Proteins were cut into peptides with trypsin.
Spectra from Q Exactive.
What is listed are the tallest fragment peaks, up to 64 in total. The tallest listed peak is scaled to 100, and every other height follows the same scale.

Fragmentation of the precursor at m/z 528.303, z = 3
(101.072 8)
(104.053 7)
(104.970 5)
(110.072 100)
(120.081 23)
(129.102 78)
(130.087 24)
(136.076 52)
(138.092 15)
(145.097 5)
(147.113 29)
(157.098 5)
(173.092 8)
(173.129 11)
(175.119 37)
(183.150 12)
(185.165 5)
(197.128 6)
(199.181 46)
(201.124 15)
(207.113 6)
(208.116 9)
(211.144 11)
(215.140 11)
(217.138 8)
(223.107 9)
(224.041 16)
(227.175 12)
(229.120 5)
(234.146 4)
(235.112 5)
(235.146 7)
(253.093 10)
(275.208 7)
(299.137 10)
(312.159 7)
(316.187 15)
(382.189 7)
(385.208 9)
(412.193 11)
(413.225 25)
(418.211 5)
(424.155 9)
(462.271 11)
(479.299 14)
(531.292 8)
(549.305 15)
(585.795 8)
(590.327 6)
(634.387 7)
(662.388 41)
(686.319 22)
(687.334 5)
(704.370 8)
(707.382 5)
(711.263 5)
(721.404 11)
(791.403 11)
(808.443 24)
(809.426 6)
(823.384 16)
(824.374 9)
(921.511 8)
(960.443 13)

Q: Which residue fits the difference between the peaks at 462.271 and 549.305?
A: The step is 87.034; serine (S) has residue mass 87.032 and matches it.

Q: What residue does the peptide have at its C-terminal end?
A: Lysine, symbol K.

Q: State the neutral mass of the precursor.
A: Using (m/z − 1.00728) × 3, the mass is 1581.887 Da.

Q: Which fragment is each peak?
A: 147.113 (y1), 275.208 (y2), 479.299 (y4), 721.404 (y6), 921.511 (y8), 462.271 (b4), 549.305 (b5), 662.388 (b6), 129.102 (y1-18), 130.087 (y1-17), 590.327 (y5-17), 704.370 (y6-17), 791.403 (y7-17), 531.292 (b5-18), 101.072 (Q immonium), 120.081 (F immonium), 136.076 (Y immonium)

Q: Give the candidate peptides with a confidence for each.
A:
1. KGYISLLSNQGFKK | secure, 99%

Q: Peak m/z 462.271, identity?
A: m/z 462.271 = b4; the first 4 residues (KGYI), charge 1+.

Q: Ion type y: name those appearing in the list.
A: y1, y2, y4, y6 and y8.

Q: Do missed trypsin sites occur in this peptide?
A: The count is 2, after K1 and K13.

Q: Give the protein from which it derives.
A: Uncharacterized HTH-type transcriptional regulator YydK (yydK, Q45591), residues 72 to 85.